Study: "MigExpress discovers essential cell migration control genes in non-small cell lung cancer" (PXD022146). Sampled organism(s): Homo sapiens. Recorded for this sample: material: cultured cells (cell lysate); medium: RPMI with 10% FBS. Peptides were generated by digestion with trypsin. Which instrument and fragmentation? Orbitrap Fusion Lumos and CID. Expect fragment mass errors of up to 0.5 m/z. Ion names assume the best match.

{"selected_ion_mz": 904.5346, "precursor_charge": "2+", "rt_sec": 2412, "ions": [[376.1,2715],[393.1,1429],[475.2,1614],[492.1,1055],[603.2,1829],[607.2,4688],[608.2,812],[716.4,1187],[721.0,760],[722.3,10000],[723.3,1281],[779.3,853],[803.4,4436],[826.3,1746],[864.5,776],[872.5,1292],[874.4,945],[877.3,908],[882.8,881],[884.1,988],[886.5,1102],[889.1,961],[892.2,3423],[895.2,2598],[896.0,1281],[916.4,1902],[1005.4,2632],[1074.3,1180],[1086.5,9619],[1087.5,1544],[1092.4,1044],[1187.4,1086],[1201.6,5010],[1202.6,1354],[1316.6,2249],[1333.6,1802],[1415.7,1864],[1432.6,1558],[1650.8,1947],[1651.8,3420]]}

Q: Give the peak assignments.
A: 376.1 is y1; 475.2 is y2; 603.2 is y3; 716.4 is y4; 803.4 is y5; 916.4 is y6; 1086.5 is y8; 1201.6 is y9; 1316.6 is y10; 1415.7 is y11; 393.1 is b1; 492.1 is b2; 607.2 is b3; 722.3 is b4; 779.3 is b5; 892.2 is b6; 1005.4 is b7; 1092.4 is b8; 1333.6 is b10; 1432.6 is b11; 895.2 is precursor-H2O²⁺; 608.2 is b3+i; 723.3 is b4+i; 1087.5 is y8+i; 1202.6 is y9+i

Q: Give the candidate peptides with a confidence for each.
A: [+229.1629]-YVDDGLISLQVK[+229.1629]
Confidence: high, 99%